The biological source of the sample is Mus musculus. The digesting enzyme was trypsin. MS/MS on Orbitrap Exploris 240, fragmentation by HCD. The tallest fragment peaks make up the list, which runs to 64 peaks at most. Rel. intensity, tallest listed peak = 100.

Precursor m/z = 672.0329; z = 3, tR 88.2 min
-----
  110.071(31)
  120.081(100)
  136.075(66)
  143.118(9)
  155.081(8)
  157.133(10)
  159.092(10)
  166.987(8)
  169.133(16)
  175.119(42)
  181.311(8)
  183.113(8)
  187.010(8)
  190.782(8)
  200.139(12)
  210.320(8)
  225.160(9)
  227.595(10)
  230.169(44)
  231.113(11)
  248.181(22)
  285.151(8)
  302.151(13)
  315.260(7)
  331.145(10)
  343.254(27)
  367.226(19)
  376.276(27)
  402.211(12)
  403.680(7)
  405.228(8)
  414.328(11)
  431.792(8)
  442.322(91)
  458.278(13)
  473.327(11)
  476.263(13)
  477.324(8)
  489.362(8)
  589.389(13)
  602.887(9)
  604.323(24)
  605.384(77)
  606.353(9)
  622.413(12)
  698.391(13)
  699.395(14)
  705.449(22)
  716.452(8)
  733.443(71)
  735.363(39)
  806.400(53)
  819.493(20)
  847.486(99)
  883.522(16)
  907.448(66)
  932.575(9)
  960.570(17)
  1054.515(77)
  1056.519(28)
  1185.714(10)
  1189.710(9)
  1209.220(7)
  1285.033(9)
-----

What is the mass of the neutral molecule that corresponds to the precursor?
Neutral mass = 3 × (m/z − 1.00728) = 2013.077 Da.

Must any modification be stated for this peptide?
Yes, the peptide has a TMT 6/10/11-plex tag on the N-terminus.

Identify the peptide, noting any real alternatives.
1. (tmt)-LVYQNIFTAMQAMVR	99%

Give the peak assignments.
175.119 [y_1] | 405.228 [y_3] | 476.263 [y_4] | 604.323 [y_5] | 735.363 [y_6] | 806.400 [y_7] | 907.448 [y_8] | 1054.515 [y_9] | 343.254 [b_1] | 442.322 [b_2] | 605.384 [b_3] | 733.443 [b_4] | 847.486 [b_5] | 960.570 [b_6] | 315.260 [a_1] | 414.328 [a_2] | 705.449 [a_4] | 819.493 [a_5] | 932.575 [a_6] | 302.151 [AMV internal] | 331.145 [AMQ internal] | 120.081 [Imm-F] | 136.075 [Imm-Y] | 230.169 [cleaved tag]

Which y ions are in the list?
y1, y3, y4, y5, y6, y7, y8 and y9.

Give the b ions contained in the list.
b1, b2, b3, b4, b5 and b6.

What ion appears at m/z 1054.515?
m/z 1054.515 is y_9: the last 9 residues (FTAMQAMVR), charge 1+.